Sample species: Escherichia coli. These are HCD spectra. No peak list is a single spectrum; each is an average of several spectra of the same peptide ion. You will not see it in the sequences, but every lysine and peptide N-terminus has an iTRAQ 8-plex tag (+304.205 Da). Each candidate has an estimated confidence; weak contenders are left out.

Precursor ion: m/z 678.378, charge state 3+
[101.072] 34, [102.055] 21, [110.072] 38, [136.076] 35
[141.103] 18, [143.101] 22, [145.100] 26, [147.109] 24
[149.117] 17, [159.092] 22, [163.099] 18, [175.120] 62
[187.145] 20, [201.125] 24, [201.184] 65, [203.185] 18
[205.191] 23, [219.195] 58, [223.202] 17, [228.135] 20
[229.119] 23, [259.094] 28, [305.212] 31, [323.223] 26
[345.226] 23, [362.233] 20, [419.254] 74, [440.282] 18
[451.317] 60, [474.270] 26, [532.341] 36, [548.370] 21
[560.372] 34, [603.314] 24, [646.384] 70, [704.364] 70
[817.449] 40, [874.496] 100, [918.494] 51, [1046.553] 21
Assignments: 175.12: y1, 345.23: y3, 474.27: y4, 603.31: y5, 704.36: y6, 817.45: y7, 918.49: y8, 1046.55: y9, 419.25: b1, 532.34: b2, 646.38: b3, 874.50: b5, 201.13: int. LD-CO, 228.14: int. LN, 229.12: int. LD, 259.09: int. EE, 101.07: imm(Q), 102.06: imm(E), 305.21: cleaved tag
Plausible peptides:
  NLNLDLQTLTEEAVR (prob. 99%)
Bonds covered: 12 of 14
Taxon: Escherichia coli
Order taken from the database: L4-D5, A13-V14